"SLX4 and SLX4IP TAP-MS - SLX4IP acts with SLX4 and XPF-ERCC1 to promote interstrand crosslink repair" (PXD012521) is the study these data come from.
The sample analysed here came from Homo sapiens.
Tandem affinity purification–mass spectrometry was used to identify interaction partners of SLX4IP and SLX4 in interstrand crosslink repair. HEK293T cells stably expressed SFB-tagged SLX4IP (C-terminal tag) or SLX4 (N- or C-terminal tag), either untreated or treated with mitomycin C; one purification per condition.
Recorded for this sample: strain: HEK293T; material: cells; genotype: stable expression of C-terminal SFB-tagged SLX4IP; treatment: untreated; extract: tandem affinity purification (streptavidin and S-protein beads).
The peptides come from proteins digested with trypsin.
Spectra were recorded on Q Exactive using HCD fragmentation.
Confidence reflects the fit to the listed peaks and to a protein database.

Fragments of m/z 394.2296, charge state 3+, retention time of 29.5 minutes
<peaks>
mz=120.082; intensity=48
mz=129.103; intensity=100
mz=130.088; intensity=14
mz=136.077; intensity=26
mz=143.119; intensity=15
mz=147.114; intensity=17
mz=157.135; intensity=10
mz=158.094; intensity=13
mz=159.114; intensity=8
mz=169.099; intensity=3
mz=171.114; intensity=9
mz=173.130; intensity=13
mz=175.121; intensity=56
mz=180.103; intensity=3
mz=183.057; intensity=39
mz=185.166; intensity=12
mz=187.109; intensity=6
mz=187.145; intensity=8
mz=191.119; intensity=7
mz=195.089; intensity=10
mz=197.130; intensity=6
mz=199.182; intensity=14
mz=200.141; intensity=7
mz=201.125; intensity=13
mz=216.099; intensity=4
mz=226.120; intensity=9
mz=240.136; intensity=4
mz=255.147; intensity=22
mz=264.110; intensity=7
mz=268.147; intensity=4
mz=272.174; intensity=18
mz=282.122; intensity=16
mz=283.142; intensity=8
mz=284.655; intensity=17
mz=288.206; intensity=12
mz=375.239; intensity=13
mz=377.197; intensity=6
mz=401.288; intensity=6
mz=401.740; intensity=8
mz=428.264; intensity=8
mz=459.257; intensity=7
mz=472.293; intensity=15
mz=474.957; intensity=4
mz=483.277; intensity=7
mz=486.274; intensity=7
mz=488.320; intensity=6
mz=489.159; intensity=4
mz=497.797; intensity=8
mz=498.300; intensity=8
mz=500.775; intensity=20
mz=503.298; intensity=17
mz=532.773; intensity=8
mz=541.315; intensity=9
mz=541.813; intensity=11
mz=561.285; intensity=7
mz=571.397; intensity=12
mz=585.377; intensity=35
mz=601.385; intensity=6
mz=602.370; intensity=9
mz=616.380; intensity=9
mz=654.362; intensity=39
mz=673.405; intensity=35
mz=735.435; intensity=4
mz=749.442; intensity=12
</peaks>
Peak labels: 175.121 y1 +R, 288.206 y2 +L, 488.320 y4 +VT, 585.377 y5 +P, 171.114 b2 +GL, 158.094 y1-NH3, 143.119 a2
Peptide call: GLAPEQPVTLR, almost certain, 98%
PTMs: none
Precursor error: +4.9 ppm
Bond coverage: 5 of 10